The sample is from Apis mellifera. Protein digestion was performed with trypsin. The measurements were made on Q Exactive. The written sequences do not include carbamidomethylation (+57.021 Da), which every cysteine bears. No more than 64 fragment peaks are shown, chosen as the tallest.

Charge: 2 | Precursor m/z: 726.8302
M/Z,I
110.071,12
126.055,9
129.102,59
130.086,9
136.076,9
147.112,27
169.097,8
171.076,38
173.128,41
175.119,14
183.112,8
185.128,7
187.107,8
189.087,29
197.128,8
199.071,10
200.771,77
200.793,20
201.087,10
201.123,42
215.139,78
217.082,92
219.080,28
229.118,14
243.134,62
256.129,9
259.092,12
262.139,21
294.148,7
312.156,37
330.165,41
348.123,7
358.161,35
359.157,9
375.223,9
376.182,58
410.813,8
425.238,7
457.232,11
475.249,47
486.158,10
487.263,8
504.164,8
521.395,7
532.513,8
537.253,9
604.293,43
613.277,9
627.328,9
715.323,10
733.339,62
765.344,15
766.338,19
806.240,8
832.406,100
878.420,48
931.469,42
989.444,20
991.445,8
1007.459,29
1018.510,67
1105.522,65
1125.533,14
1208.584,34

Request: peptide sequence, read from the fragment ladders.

The uncharged mass of the precursor at m/z 726.8302 (2+) is 1451.646 Da.

y ions read from the C-terminal end; the starting point is water plus a proton (19.018):
y1 147.112: +128.094 = K
y2 262.139: +115.027 = D
y3 376.182: +114.043 = N
y4 475.249: +99.067 = V
y5 604.293: +129.044 = E
y6 733.339: +129.046 = E
y7 832.406: +99.067 = V
y8 931.469: +99.063 = V
y9 1018.510: +87.041 = S
Delta mass, final y ion to intact peptide (MH+): 434.14 = a gap (residues unknown)

b-ion series, N-terminus onward, starting at 1.007 (a proton):
b2 217.082: +216.075 = perhaps D + T, or E + S (order unknown)
b3 348.123: +131.041 = M

Across the two ladders, b 348.123 to the complement of y 1018.510: 87.03 = S

Putting the steps together: [216.075 Da]MSSVVEEVNDK. This is not a full sequence.

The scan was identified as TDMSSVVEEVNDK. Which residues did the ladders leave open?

- TD: calculated 216.075, observed 216.075
Calculated mass 1451.645 Da; observed 1451.646 Da.

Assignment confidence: almost certain, 99%
Annotation: 129.10 = y1-H2O; 130.09 = y1-NH3; 147.11 = y1; 169.10 = SV-H2O internal; 187.11 = SV internal; 189.09 = a2; 199.07 = b2-H2O; 201.12 = VE-CO internal; 217.08 = b2; 219.08 = MS internal; 229.12 = VE internal; 259.09 = EE internal; 262.14 = y2; 348.12 = b3; 358.16 = y6-H2O 2+; 359.16 = y3-NH3; 376.18 = y3; 457.23 = y4-H2O; 475.25 = y4; 604.29 = y5; 715.32 = y6-H2O; 733.34 = y6; 832.41 = y7; 931.47 = y8; 1018.51 = y9; 1105.52 = y10